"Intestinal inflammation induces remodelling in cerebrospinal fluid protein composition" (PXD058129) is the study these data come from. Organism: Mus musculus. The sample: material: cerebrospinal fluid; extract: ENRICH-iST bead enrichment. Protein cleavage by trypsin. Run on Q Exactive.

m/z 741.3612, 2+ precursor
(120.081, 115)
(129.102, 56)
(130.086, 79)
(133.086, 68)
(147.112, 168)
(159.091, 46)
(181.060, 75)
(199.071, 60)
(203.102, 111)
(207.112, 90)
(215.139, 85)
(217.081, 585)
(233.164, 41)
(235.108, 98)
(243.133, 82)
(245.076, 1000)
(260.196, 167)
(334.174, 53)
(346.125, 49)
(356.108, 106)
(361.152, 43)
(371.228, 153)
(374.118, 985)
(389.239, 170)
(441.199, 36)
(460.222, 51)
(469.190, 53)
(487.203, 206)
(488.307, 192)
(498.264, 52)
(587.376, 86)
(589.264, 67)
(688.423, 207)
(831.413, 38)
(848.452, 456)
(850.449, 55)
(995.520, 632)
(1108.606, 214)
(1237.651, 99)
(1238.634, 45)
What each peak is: 147.112 y1; 260.196 y2; 389.239 y3; 488.307 y4; 587.376 y5; 688.423 y6; 848.452 y7; 995.520 y8; 498.264 y8²⁺; 1108.606 y9; 1237.651 y10; 245.076 b2; 374.118 b3; 487.203 b4; 129.102 y1-H2O; 130.086 y1-NH3; 371.228 y3-H2O; 356.108 b3-H2O; 469.190 b4-H2O; 217.081 a2; 346.125 a3; 215.139 internal-EL-CO; 243.133 internal-EL; 361.152 internal-C(cam)TV; 460.222 internal-C(cam)TVV; 120.081 Imm-F
Best candidate: DEELFC(cam)TVVELK, 0.99
Modifications: carbamidomethylation on C6
Calculated monoisotopic mass: 1480.7119 Da
Precursor mass error: -2.8 ppm
Explained intensity: 87%
Bonds covered: 10 of 11
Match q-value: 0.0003
Protein's organism: Mus musculus